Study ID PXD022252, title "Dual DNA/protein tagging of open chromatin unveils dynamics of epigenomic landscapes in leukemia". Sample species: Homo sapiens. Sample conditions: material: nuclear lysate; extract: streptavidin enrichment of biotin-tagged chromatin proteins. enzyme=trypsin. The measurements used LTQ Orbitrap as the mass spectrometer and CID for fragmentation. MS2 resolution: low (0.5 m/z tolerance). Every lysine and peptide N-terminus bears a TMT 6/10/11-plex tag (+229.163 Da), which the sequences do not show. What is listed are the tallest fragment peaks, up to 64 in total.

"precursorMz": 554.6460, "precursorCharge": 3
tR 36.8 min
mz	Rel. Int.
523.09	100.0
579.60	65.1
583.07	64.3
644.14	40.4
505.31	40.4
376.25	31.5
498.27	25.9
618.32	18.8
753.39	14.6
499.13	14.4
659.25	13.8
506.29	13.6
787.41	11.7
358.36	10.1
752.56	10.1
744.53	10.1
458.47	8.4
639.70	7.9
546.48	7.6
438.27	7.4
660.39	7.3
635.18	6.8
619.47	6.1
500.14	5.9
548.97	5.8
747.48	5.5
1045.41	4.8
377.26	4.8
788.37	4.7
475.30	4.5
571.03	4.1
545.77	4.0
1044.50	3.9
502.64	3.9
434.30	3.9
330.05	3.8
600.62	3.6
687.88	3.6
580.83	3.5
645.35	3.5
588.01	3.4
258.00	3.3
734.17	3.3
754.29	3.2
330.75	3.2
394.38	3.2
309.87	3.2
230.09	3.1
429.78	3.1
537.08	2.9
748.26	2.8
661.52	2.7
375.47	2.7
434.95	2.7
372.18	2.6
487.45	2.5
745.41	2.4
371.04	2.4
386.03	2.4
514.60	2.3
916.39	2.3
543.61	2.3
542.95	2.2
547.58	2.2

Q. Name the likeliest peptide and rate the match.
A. {"NMAIQQELEK": "99%"}

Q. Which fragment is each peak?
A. 376.25: y1 | 377.26: y1 iso1 | 438.27: y5 2+ | 458.47: b6 2+ | 475.30: b2 | 505.31: y2 | 506.29: y2 iso1 | 523.09: b7 2+ | 579.60: b8 2+ | 618.32: y3 | 619.47: y3 iso1 | 644.14: b9 2+ | 659.25: b4 | 660.39: b4 iso1 | 747.48: y4 | 787.41: b5 | 788.37: b5 iso1 | 1044.50: b7